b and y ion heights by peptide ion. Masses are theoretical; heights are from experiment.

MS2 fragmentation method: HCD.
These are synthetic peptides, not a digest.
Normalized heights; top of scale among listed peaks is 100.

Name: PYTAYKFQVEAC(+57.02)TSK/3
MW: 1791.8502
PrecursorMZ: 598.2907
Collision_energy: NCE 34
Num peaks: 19
147.113 57 y(1)+
234.145 10 y(2)+
261.123 36 b(2)+
335.193 17 y(3)+
362.171 11 b(3)+
433.208 8 b(4)+
495.223 9 y(4)+
566.260 36 y(5)+
599.300 100 y(10)++
680.832 18 y(11)++
695.303 34 y(6)+
716.350 15 y(12)++
729.840 9 b(12)++
766.874 30 y(13)++
794.371 46 y(7)+
848.406 21 y(14)++
922.430 23 y(8)+
1069.498 47 y(9)+
1197.593 10 y(10)+

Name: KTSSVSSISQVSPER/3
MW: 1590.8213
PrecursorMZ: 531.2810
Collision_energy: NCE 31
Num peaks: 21
175.119 16 y(1)+
201.111 4 y(3)++
230.150 1 b(2)+
244.627 4 y(4)++
304.162 2 y(2)+
401.214 29 y(3)+
401.706 2 y(7)++
404.214 1 b(4)+
439.235 6 b(9)++
488.246 100 y(4)+
503.282 9 b(5)+
552.798 1 b(11)++
587.315 67 y(5)+
590.314 6 b(6)+
596.314 1 b(12)++
677.346 34 b(7)+
715.373 21 y(6)+
790.430 20 b(8)+
802.405 35 y(7)+
877.463 5 b(9)+
1005.521 14 b(10)+

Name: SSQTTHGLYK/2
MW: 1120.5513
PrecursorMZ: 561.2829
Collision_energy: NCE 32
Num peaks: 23
147.113 42 y(1)+
175.071 28 b(2)+
303.130 7 b(3)+
309.174 2 y(5)++
310.176 41 y(2)+
359.698 2 y(6)++
404.178 9 b(4)+
410.222 5 y(7)++
423.260 7 y(3)+
474.251 25 y(8)++
480.282 42 y(4)+
488.230 1 b(9)++
505.225 2 b(5)+
517.767 44 y(9)++
617.341 37 y(5)+
642.284 6 b(6)+
699.306 12 b(7)+
718.388 52 y(6)+
812.390 31 b(8)+
819.436 100 y(7)+
947.495 28 y(8)+
975.453 19 b(9)+
1034.526 3 y(9)+

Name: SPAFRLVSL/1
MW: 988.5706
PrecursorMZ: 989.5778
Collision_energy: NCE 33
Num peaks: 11
185.092 12 b(2)+
256.129 38 b(3)+
403.198 25 b(4)+
559.299 100 b(5)+
587.388 14 y(5)+
672.383 28 b(6)+
734.456 10 y(6)+
771.451 27 b(7)+
805.493 13 y(7)+
858.483 44 b(8)+
902.546 9 y(8)+

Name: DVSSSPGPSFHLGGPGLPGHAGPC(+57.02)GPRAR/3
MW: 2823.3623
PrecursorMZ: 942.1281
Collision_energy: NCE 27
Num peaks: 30
175.119 1 y(1)+
215.103 5 b(2)+
302.135 3 b(3)+
389.167 1 b(4)+
407.211 1 y(7)++
435.722 1 y(8)++
471.240 1 y(9)++
476.199 1 b(5)+
568.281 1 y(11)++
616.807 5 y(12)++
750.386 2 y(15)++
778.897 1 y(16)++
807.408 6 y(17)++
813.415 2 y(7)+
863.950 2 y(18)++
870.436 1 y(8)+
932.479 4 y(19)++
942.455 100 b(20)++
1006.013 1 y(20)++
1049.529 1 y(21)++
1098.056 3 y(22)++
1126.566 3 y(23)++
1175.093 19 y(24)++
1211.569 1 b(12)+
1218.609 4 y(25)++
1262.125 2 y(26)++
1305.641 4 y(27)++
1325.612 1 b(14)+
1325.633 1 b(28)++
1592.770 1 b(17)+

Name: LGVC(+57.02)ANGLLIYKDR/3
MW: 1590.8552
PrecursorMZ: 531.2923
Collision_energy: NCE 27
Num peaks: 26
171.113 9 b(2)+
175.119 5 y(1)+
270.181 5 b(3)+
290.146 3 y(2)+
291.156 1 y(4)++
347.698 4 y(5)++
404.240 3 y(6)++
418.241 5 y(3)+
430.212 1 b(4)+
460.782 1 y(7)++
489.293 4 y(8)++
546.314 10 y(9)++
581.304 18 y(4)+
581.833 29 y(10)++
661.848 100 y(11)++
672.313 1 b(7)+
694.388 13 y(5)+
711.382 20 y(12)++
739.893 74 y(13)++
785.397 3 b(8)+
807.472 13 y(6)+
898.482 3 b(9)+
920.556 1 y(7)+
977.578 3 y(8)+
1091.621 6 y(9)+
1162.658 4 y(10)+

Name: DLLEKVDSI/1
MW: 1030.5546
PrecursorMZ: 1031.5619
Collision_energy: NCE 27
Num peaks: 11
229.118 18 b(2)+
342.202 31 b(3)+
471.245 38 b(4)+
561.324 31 y(5)+
599.340 18 b(5)+
690.367 16 y(6)+
698.408 100 b(6)+
803.451 11 y(7)+
813.435 64 b(7)+
900.467 25 b(8)+
916.535 6 y(8)+